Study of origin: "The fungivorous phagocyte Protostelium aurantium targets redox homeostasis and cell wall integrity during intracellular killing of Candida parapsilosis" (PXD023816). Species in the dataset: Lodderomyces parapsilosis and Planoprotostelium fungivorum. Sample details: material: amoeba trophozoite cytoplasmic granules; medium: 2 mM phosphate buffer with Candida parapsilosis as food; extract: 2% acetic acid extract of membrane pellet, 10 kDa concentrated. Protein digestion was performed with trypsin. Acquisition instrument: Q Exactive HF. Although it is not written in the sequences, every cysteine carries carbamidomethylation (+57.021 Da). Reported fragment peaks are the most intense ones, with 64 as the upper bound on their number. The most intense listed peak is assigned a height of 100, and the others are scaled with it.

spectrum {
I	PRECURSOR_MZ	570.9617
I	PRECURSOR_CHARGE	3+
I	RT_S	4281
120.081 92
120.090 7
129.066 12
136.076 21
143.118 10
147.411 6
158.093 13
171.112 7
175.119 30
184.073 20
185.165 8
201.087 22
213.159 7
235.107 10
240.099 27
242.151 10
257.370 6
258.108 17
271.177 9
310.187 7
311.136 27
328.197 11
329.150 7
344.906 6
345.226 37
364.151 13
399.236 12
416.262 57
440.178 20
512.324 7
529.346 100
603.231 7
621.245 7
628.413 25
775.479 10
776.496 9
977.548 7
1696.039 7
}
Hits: {"EQAEYISDFVIAGLR": "almost certain, 99%"}
PTMs: none
Molecular formula: C77H119N19O25
Monoisotopic mass: 1709.8625 Da
Error: +0.5 ppm
Backbone bonds with an ion: 10 of 14
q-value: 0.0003
Organism: Planoprotostelium fungivorum
Precursor neutral mass: 1709.863 Da
Stretches of unproven order: E1-Q2, E4-Y5, S7-D8, G13-L14
Marked peaks: y1 175.12, y3 345.23, y4 416.26, y5 529.35, y6 628.41, y7 775.48, y9 977.55, b2 258.11, b3 329.15, b5 621.25, y1-NH3 158.09, y2-NH3 271.18, y3-NH3 328.20, y4-NH3 399.24, y5-NH3 512.32, b2-H2O 240.10, b3-H2O 311.14, b4-H2O 440.18, b5-H2O 603.23, internal AG 129.07, internal GL-CO 143.12, internal GL 171.11, internal VI-CO 185.17, internal AE 201.09, internal VI 213.16, internal IAG 242.15, internal AEY 364.15, immonium F 120.08, immonium Y 136.08